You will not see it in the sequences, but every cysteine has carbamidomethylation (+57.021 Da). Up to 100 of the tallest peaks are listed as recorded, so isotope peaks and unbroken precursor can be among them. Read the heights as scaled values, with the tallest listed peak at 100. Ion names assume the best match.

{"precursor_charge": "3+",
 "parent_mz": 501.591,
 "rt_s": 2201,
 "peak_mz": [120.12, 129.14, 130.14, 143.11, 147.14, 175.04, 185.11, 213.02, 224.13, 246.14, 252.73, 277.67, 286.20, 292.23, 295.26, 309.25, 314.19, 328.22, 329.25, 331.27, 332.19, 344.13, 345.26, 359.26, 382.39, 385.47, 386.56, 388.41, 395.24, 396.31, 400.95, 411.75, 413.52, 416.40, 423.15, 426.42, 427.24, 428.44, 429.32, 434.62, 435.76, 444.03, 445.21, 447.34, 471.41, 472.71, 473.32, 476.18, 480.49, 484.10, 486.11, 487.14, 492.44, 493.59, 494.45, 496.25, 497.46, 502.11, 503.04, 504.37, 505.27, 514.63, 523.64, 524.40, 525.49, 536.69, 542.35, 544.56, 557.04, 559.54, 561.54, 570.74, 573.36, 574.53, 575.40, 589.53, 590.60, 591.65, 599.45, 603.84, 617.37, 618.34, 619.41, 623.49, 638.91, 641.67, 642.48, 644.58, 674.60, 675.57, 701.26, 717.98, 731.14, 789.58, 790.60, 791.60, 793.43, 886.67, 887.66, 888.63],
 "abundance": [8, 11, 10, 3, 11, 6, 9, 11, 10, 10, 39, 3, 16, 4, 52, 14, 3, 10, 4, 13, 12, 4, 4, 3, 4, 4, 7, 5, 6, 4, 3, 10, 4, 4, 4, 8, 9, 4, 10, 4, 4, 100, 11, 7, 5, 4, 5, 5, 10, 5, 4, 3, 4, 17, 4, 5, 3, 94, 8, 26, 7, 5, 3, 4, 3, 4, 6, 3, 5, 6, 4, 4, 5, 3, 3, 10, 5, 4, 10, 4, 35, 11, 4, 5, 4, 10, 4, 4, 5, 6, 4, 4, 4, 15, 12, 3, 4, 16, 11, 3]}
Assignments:
mz,ion
147.14,y1+
246.14,y2+
345.26,y3+
559.54,y5+
789.58,y7+
886.67,y8+
444.03,y8++
447.34,b4+
224.13,b4++
504.37,b5+
252.73,b5++
617.37,b6+
309.25,b6++
129.14,y1-H2O+
429.32,b4-H2O+
599.45,b6-H2O+
505.27,b5+ iso1
618.34,b6+ iso1
887.66,y8+ iso1
Candidates:
1. HGHDGLPDDTIVVK (confidence 0.99)
Mods: none; Molecular formula: C65H103N19O22; Explained intensity: 37%; Bond coverage: 8 of 13; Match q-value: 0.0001; Residues whose order the peaks leave open: H1-D4, T10-I11

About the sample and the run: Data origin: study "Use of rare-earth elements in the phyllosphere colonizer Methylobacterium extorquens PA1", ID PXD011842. Sample origin: Methylorubrum extorquens PA1. The sample: strain: PA1; material: bacterial cells. The digesting enzyme was trypsin. Spectra were acquired by HCD fragmentation; the instrument was Orbitrap Fusion. Fragment masses are of low resolution, good to about 0.5 m/z.